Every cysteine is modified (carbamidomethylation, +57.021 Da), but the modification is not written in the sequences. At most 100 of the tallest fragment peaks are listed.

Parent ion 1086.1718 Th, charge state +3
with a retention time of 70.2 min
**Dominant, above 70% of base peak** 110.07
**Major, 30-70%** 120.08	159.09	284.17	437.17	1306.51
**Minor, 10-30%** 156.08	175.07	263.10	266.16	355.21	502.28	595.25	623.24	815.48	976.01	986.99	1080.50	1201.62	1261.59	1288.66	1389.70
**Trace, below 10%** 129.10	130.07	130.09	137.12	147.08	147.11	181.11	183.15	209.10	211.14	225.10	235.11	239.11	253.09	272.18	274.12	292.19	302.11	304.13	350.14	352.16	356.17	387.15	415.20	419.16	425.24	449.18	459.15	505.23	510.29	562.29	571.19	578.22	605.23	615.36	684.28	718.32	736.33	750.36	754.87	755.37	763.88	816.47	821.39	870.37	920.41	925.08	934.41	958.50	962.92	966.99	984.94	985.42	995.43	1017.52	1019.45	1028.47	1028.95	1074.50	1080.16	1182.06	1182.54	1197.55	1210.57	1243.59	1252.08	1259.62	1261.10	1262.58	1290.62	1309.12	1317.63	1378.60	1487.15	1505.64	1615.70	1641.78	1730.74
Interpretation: SSFDWLTGSSTDPLVDHTSPSSDSLLFAHK + a sodium ion in place of a proton (+21.982 Da) (site open), good, 90%
Species: Homo sapiens | Measured neutral mass: 3255.494 Da
Peak annotations:
110.07,imm(H)
120.08,imm(F)
129.10,y1-H2O
130.09,y1-NH3
147.08,a2
147.11,y1
159.09,imm(W)
175.07,b2
181.11,int. AH-CO
183.15,int. PL-CO
209.10,int. AH
211.14,int. PL
225.10,int. DH-CO
235.11,int. SF
239.11,int. HT
253.09,int. DH
263.10,int. FD
266.16,y2-H2O
274.12,int. DW-CO
284.17,y2
302.11,int. DW
304.13,b3-H2O
350.14,int. SFD
352.16,int. VDH
355.21,y3
356.17,int. FAH
387.15,int. PSSD
415.20,int. DWL
419.16,b4-H2O
425.24,int. PLVD
437.17,b4
449.18,int. FDW
502.28,y4
562.29,int. PLVDH
595.25,a5
605.23,b5-H2O
615.36,y5
623.24,b5
718.32,b6-H2O
736.33,b6
754.87,y14-H2O++
755.37,y14-NH3++
763.88,y14++
815.48,y7
821.39,y15++
934.41,b17++
966.99,y18-H2O++
976.01,y18++
984.94,b18++
1017.52,y9
1019.45,b19-H2O++
1028.47,b19++
1080.16,precursor-H2O+++
1080.50,precursor-NH3+++
1182.06,y22++
1201.62,y11
1210.57,y23++
1252.08,y24-H2O++
1261.10,y24++
1288.66,y12
1306.51,b12
1309.12,y25-NH3++
1317.63,y25++
1389.70,y13
1487.15,b28++
1615.70,b15
1641.78,y15
1730.74,b16

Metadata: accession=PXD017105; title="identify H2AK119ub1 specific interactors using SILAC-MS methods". Taxon: Homo sapiens. Conditions of this sample: strain: HEK293T; material: nuclear extract pull-down; extract: mononucleosome pull-down, in-gel digest; bait: H2AK119ub1 mononucleosome and unmodified H2A mononucleosome mixed. Digestion of the proteins employed trypsin. These are HCD spectra acquired on Q Exactive.